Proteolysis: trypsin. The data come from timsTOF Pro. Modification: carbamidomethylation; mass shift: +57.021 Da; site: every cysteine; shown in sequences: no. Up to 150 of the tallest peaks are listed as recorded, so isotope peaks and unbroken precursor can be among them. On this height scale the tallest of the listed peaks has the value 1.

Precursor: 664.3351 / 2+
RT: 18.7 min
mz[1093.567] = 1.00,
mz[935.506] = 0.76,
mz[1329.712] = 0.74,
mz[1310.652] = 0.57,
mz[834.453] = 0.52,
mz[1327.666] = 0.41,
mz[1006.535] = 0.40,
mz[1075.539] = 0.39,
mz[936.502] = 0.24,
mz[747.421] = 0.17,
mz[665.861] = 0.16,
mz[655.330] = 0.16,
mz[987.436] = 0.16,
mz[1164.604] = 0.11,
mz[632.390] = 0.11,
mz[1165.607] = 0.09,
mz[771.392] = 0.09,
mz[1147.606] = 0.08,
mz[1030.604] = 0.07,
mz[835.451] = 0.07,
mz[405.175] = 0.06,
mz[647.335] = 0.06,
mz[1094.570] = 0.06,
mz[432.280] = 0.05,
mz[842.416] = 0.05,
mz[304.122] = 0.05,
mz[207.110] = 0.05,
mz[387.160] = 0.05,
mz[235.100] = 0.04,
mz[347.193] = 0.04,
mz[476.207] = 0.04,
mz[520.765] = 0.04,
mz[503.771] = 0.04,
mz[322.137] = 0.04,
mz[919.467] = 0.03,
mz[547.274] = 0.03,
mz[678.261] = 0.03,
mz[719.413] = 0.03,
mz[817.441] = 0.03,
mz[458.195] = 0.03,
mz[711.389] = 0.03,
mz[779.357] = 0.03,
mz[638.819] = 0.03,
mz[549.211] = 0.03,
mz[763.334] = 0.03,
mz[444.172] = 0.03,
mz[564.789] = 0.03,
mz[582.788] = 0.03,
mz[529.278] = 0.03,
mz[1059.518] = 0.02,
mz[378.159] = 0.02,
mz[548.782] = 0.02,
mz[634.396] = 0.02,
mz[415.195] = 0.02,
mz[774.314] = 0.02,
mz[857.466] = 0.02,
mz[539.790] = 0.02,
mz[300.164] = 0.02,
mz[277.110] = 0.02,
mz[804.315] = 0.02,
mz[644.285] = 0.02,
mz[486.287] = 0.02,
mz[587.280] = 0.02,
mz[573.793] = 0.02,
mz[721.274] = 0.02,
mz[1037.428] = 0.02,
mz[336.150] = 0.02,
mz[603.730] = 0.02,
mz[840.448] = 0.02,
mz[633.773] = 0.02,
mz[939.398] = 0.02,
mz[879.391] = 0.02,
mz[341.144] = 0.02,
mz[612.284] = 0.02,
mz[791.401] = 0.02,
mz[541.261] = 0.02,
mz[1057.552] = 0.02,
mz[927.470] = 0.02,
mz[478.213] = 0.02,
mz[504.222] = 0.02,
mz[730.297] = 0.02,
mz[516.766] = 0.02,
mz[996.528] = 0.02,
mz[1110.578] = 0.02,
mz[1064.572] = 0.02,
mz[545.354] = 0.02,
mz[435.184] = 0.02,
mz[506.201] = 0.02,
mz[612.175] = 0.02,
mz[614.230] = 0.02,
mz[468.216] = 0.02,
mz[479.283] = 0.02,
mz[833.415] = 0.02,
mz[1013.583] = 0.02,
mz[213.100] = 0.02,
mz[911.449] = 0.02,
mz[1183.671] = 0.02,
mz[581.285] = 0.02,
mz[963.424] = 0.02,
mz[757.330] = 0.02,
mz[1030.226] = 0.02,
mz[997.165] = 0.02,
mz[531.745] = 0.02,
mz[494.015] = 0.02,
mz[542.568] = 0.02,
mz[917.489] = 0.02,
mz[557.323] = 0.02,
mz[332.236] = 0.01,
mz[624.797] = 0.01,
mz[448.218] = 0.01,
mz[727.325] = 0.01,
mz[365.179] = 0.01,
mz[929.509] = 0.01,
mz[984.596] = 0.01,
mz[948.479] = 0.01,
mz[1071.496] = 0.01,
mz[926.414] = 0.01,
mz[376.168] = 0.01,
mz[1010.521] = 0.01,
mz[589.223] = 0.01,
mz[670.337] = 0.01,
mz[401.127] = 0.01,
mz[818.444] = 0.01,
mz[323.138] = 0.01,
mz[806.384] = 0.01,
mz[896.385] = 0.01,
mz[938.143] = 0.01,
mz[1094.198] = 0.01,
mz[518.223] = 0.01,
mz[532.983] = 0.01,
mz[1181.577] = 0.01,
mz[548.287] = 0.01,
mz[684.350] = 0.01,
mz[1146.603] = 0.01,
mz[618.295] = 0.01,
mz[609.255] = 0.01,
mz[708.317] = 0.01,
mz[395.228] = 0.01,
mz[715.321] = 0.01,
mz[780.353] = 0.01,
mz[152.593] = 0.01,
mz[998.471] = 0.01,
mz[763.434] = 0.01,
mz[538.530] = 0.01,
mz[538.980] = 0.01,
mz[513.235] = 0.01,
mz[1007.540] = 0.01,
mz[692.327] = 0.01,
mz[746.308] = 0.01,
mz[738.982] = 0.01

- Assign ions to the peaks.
  * 207.110 = a2
* 322.137 = b3
* 323.138 = b3 M+1
* 432.280 = y4
* 476.207 = b5-H2O
* 503.771 = y10++
* 632.390 = y6
* 655.330 = prec-H2O++
* 747.421 = y7
* 834.453 = y8
* 835.451 = y8 M+1
* 917.489 = y9-H2O
* 935.506 = y9
* 936.502 = y9 M+1
* 1006.535 = y10
* 1007.540 = y10 M+1
* 1093.567 = y11
* 1094.570 = y11 M+1
* 1146.603 = y12-H2O
* 1164.604 = y12
* 1165.607 = y12 M+1
* 1327.666 = prec

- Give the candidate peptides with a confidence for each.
  YASATSDSLTLAK
Certainty: 99%
Alternative assignments: none